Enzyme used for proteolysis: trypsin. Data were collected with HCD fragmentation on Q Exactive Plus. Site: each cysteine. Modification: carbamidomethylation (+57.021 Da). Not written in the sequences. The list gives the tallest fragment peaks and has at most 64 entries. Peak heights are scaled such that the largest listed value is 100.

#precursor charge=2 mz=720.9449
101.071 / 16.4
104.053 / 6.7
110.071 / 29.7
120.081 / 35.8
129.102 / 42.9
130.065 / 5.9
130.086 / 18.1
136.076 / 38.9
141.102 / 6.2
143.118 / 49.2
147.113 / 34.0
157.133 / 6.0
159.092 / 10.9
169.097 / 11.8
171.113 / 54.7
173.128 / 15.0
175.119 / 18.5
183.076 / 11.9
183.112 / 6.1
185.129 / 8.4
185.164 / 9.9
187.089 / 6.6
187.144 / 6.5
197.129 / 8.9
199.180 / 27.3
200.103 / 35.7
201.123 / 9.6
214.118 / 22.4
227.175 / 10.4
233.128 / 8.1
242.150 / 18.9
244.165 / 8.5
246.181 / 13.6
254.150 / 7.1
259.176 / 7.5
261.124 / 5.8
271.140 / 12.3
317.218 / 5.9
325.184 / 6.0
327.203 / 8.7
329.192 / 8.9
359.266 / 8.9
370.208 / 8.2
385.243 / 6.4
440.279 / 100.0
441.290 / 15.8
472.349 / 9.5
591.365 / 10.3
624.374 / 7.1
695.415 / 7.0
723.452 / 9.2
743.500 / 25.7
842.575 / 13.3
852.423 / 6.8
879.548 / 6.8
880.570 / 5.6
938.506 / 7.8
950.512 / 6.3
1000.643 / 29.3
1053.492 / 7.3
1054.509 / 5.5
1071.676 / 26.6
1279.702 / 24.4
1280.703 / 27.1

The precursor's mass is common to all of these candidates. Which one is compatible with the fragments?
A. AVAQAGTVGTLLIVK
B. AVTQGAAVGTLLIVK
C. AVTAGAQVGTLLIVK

A

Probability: 0.99
Labelled peaks: 101.071 = imm(Q), 129.102 = y1-H2O, 130.086 = y1-NH3, 143.118 = a2, 147.113 = y1, 171.113 = b2, 242.150 = b3, 246.181 = y2, 271.140 = internal AQA, 359.266 = y3, 370.208 = b4, 385.243 = internal GTLL, 472.349 = y4, 591.365 = y12-H2O 2+, 743.500 = y7, 842.575 = y8, 1000.643 = y10, 1071.676 = y11